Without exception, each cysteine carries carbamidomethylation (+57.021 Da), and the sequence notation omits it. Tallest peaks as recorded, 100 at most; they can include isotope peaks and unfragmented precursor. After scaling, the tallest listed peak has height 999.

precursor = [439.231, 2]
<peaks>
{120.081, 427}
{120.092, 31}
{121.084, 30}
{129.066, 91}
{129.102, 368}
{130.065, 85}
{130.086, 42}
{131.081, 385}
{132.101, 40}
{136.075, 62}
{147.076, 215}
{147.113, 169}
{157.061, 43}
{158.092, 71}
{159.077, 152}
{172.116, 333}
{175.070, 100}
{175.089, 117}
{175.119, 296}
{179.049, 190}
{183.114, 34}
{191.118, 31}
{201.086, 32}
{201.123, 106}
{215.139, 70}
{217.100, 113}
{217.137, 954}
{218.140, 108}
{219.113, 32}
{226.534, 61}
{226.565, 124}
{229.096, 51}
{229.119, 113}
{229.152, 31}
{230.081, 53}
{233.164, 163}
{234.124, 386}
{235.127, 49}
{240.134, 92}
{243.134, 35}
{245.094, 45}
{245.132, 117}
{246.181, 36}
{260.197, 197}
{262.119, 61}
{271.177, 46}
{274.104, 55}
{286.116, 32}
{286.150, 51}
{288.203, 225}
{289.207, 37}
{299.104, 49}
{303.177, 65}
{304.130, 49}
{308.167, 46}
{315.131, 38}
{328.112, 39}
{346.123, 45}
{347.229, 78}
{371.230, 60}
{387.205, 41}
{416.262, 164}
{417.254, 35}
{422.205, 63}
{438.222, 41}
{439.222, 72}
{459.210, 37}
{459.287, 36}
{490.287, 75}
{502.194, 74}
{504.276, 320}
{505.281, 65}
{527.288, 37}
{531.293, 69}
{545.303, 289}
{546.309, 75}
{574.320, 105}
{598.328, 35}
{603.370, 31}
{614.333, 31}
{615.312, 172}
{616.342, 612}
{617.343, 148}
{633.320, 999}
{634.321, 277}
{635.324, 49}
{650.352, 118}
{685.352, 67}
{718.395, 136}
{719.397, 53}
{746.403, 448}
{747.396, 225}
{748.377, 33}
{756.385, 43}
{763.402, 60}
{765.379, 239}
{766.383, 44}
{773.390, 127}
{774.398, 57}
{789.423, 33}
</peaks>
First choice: NFAELQR
Estimated confidence: 99%
Modified residues: none; Matched intensity: 23%; Order taken from the database: none
Annotated peaks:
* 175.12 = y(1)
* 303.18 = y(2)
* 416.26 = y(3)
* 545.30 = y(4)
* 616.34 = y(5)
* 763.40 = y(6)
* 262.12 = b(2)
* 158.09 = y(1)-17
* 286.15 = y(2)-17
* 527.29 = y(4)-18
* 598.33 = y(5)-18
* 245.09 = b(2)-17
* 234.12 = a(2)
* 120.08 = immonium F
* 121.08 = immonium F M+1
* 235.13 = a(2) M+1
* 546.31 = y(4) M+1
* 617.34 = y(5) M+1
Probable second peptide in the scan: SADLTELK/2 at m/z 438.74, with y(1) 147.11, b(2) 159.08, y(2) 260.20, b(3) 274.10, y(4) 490.29, y(5) 603.37, y(6) 718.40

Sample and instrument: The biological material was derived from Fervidobacterium pennivorans DSM 9078. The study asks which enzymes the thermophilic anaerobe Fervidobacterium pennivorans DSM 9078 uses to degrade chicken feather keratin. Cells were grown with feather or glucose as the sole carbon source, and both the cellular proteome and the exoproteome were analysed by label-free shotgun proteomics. The sample: strain: DSM 9078; genome: CP003260. Digest: trypsin. The mass spectrometer was Orbitrap Exploris 480.